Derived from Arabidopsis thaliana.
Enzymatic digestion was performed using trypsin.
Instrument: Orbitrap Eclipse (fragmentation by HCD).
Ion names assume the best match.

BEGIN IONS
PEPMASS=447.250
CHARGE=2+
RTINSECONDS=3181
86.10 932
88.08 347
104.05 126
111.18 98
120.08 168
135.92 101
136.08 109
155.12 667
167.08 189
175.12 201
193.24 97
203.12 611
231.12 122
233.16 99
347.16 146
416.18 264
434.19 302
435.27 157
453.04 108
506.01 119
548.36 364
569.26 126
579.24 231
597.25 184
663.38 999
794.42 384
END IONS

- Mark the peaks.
  y5 at 663.38 | L/I immonium at 86.10 | a2 at 203.12 | y6 at 794.42 | y4 at 548.36 | y1 at 175.12 | F immonium at 120.08 | y3 at 435.27 | M immonium at 104.05 | b2 at 231.12

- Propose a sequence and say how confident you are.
    VMDIFIR, 99%

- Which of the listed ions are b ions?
  b2.